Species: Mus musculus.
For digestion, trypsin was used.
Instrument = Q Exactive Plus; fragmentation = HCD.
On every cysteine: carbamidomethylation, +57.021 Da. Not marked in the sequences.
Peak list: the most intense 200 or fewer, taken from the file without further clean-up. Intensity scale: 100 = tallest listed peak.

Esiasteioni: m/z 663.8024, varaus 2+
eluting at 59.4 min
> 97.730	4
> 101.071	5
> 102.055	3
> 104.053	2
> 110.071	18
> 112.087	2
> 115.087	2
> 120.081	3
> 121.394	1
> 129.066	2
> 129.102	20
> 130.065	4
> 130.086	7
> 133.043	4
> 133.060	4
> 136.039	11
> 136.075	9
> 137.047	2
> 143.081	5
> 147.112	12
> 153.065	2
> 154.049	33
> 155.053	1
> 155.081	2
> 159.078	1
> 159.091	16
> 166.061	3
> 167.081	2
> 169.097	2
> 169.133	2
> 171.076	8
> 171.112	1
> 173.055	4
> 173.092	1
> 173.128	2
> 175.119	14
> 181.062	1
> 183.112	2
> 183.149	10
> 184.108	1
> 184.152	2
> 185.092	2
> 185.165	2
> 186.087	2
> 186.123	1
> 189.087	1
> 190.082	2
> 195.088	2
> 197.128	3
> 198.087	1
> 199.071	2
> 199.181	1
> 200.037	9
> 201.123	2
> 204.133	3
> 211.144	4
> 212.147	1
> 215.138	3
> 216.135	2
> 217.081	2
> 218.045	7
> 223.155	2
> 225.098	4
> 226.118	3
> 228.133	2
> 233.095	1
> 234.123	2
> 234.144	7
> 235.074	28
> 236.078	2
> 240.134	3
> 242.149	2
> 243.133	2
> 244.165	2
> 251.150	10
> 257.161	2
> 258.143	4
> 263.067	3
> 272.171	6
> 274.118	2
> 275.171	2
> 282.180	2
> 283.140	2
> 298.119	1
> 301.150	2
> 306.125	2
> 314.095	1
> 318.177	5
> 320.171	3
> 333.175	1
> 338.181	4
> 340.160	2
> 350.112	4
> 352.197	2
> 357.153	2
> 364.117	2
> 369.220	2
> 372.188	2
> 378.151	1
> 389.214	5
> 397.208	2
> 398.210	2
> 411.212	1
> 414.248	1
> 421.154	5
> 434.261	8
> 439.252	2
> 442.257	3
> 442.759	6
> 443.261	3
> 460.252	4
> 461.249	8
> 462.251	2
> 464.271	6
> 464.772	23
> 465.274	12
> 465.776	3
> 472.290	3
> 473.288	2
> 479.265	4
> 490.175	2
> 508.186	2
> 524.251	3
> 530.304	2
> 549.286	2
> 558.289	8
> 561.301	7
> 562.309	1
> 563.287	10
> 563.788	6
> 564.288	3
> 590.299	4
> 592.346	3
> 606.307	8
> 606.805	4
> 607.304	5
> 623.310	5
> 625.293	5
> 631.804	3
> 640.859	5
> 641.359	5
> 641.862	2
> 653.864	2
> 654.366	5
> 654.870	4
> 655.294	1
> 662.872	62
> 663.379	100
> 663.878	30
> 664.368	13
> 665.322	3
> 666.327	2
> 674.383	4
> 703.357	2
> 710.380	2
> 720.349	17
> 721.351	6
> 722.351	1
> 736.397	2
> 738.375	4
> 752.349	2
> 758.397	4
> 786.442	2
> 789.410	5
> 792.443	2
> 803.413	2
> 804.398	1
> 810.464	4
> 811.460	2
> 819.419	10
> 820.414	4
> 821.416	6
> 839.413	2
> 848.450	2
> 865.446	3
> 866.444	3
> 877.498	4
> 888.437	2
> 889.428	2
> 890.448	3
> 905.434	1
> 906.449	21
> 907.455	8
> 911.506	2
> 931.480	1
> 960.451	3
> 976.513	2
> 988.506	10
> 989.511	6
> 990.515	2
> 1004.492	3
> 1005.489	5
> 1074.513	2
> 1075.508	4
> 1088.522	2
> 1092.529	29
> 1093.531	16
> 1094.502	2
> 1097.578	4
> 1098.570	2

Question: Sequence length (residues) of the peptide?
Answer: 12 residues long.

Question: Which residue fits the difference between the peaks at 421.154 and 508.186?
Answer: The two peaks differ by 87.032; this matches serine (S), residue mass 87.032.

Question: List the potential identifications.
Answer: SM(ox)WSVNGDSISK 99%

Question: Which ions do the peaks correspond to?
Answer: y10 1092.529; b2 235.074; y9 906.449; y1-H2O 129.102; y7 720.349; y10+i 1093.531; imm(W) 159.091; y1 147.112; y8 819.419; y4 434.261; y6 606.307; y9+i 907.455; b2-CH4SO 171.076; y2 234.144; y1-NH3 130.086; y7+i 721.351; b3 421.154; y10-NH3 1075.508; p-CH4SO^2 631.804; b4-H2O 490.175; y9-NH3 889.428; b3-CH4SO 357.153; y2-H2O 216.135; SVN-H2O internal 283.140; SVN internal 301.150; y10-H2O 1074.513; b4 508.186; y5 549.286; imm(M) 104.053; b2+i 236.078; y9-H2O 888.437; p-NH3^2 655.294; y7+2i 722.351

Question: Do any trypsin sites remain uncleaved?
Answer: No site was missed.

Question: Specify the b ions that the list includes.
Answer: b2, b3 and b4.